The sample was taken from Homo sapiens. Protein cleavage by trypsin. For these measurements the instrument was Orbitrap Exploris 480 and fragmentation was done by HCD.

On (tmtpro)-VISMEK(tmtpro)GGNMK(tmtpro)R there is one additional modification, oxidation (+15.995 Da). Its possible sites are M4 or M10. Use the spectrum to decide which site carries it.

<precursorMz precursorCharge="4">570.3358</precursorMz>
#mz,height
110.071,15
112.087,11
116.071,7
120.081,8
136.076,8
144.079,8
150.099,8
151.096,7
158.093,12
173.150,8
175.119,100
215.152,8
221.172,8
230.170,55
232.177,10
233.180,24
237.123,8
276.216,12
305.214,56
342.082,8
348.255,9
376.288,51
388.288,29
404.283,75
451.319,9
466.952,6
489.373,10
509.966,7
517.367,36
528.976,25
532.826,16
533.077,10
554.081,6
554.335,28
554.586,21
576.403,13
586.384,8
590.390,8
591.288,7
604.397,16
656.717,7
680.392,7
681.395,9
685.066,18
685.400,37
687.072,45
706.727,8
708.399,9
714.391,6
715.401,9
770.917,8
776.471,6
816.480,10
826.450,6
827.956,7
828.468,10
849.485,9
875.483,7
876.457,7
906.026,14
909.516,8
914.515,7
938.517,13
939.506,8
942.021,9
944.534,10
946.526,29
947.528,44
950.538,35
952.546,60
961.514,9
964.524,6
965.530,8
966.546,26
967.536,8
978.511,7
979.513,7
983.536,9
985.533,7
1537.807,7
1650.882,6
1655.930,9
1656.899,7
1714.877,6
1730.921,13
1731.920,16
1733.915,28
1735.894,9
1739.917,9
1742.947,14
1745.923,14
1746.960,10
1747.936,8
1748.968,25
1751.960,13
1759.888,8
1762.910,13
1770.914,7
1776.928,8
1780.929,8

Modification site M4, peptide (tmtpro)-VISM(ox)EK(tmtpro)GGNMK(tmtpro)R. Agreement with b7^2+ at 685.400, y5 at 909.516 and y6 at 966.546 is found for M4 but not for M10.

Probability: 0.98
Labelled peaks: 175.119: y1, 404.283: b1, 305.214: intact tag, 376.288: a1, 685.400: b7^2+, 517.367: b2, 554.335: prec-64^4+, 966.546: y6, 554.586: prec-64^4+ isotope, 604.397: b3, 576.403: a3, 158.093: y1-17, 112.087: imm(R-17), 489.373: a2, 816.480: b5-64, 590.390: y2-17, 586.384: b3-18, 909.516: y5, 1656.899: y9-18, 509.966: y8^3+, 466.952: y7^3+